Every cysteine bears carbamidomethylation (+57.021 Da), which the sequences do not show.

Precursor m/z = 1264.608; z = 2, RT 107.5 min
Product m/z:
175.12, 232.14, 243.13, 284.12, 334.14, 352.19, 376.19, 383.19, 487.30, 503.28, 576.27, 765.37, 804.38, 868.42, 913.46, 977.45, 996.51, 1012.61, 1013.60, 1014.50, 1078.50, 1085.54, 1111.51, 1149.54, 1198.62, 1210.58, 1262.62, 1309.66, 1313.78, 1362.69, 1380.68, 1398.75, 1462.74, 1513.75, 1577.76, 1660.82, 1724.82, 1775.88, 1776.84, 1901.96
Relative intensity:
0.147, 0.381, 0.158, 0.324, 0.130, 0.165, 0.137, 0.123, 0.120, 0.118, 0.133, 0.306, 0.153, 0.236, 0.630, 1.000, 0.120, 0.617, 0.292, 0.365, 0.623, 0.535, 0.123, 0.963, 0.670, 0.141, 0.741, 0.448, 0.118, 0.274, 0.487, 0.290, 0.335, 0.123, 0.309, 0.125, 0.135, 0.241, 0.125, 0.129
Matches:
1) IEEGFLDFDTVIATPDMM(ox)GVVGR (55%)
2) IEEGFLDFDTVIATPDM(ox)MGVVGR (45%)
Protein: Large ribosomal subunit protein uL1 (rplA, Q1D7U6) | Residues: 107-129 | Taxon: Myxococcus xanthus
Interpreted peaks (first sequence): 175.12: y1 | 232.14: y2 | 243.13: b2 | 334.14: int(EGF) | 376.19: int(FLD) | 487.30: y5 | 576.27: b5 | 765.37: y7 | 804.38: b7 | 913.46: y9-CH4SO | 977.45: y9 | 1014.50: y10-CH4SO | 1078.50: y10 | 1085.54: y11-CH4SO | 1149.54: y11 | 1198.62: y12-CH4SO | 1262.62: y12 | 1462.74: y14 | 1577.76: y15 | 1724.82: y16

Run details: Origin (species): Myxococcus xanthus DK 1622. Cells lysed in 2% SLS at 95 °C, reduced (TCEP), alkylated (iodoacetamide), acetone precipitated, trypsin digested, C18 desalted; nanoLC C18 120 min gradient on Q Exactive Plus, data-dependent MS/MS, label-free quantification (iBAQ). Recorded for this sample: strain: DK1622 derivative. Cleavage enzyme: trypsin.